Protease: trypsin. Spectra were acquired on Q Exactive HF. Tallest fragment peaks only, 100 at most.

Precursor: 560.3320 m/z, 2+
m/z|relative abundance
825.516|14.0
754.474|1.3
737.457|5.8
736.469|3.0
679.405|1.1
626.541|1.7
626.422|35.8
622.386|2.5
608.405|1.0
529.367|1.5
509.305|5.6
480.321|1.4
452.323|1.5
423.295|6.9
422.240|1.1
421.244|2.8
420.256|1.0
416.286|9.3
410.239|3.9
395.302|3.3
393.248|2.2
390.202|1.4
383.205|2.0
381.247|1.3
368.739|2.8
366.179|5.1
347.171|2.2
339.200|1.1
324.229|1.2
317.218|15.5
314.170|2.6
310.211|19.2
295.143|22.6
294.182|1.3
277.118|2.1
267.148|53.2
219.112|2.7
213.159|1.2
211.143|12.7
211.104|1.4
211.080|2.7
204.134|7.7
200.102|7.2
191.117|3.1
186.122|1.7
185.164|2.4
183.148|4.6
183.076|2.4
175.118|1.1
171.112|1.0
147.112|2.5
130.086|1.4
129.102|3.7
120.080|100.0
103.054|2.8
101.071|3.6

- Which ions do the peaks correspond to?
  147.112 -> y1 | 204.134 -> y2 | 317.218 -> y3 | 416.286 -> y4 | 529.367 -> y5 | 626.422 -> y6 | 754.474 -> y7 | 825.516 -> y8 | 295.143 -> b2 | 366.179 -> b3 | 129.102 -> y1-H2O | 130.086 -> y1-NH3 | 186.122 -> y2-H2O | 737.457 -> y7-NH3 | 267.148 -> a2 | 171.112 -> int(LG) | 183.148 -> int(PL-CO) | 185.164 -> int(LV-CO) | 191.117 -> int(FA-CO) | 200.102 -> int(AQ) | 211.143 -> int(PL) | 213.159 -> int(LV) | 219.112 -> int(FA) | 310.211 -> int(PLV) | 339.200 -> int(QPL) | 347.171 -> int(FAQ) | 410.239 -> int(AQPL) | 423.295 -> int(PLVL) | 101.071 -> Q immonium | 120.080 -> F immonium

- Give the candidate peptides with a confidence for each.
  * FFAQPLVLGK (99%)

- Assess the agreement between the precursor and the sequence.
  The calculated value is m/z 560.3317, and the resulting error is +0.6 ppm.

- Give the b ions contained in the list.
  b2 and b3.

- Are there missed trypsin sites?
  No missed cleavages.

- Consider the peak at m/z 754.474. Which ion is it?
  m/z 754.474 is y7: the last 7 residues (QPLVLGK), charge 1+.